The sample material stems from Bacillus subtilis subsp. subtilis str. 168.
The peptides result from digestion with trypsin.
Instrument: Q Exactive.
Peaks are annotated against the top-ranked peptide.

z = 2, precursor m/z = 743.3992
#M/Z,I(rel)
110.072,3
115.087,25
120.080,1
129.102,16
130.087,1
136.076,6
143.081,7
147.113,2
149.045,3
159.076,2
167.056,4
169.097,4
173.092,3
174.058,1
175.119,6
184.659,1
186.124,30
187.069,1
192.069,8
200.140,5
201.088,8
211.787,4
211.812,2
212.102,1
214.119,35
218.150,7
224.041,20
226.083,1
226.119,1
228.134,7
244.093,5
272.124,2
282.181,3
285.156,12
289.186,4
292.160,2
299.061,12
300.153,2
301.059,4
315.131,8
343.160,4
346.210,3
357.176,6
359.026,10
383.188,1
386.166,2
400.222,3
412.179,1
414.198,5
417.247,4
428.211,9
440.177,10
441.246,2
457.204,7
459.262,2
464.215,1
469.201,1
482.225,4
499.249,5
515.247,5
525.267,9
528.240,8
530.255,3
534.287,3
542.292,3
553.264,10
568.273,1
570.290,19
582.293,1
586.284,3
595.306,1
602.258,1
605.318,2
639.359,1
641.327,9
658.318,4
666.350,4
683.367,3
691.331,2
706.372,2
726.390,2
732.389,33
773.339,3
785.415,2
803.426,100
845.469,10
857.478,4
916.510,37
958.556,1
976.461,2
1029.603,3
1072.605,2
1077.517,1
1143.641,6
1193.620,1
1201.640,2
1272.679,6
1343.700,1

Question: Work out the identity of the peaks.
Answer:
y2 +KA 218.15
y3 +A 289.19
y5 +GA 417.25
y7 +ST 605.32
y8 +T 706.37
y9 +P 803.43
y10 +I 916.51
y11 +I 1029.60
y12 +N 1143.64
y13 +E 1272.68
y14 +A 1343.70
b2 +AA 143.08
b3 +A 214.12
b4 +E 343.16
b5 +N 457.20
b6 +I 570.29
b7 +I 683.37
y2-H2O 200.14
y5-NH3 400.22
y9-H2O 785.42
b5-NH3 440.18
b6-NH3 553.26
b7-NH3 666.35
a2 115.09
a3 186.12
a6 542.29
int(TG) 159.08
int(AE-CO) 173.09
int(AE) 201.09
int(EN-H2O) 226.08
int(NI) 228.13
int(EN) 244.09
int(AAE) 272.12
int(AEN) 315.13
int(ENI) 357.18
int(AAEN) 386.17
int(AENI) 428.21
int(PTSTGA) 515.25

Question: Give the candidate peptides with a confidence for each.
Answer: AAAENIIPTSTGAAKA
Certainty: 99%

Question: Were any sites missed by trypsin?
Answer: 1, namely after K15.

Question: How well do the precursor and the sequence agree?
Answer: Theory gives m/z 743.3990; the error is then +0.3 ppm.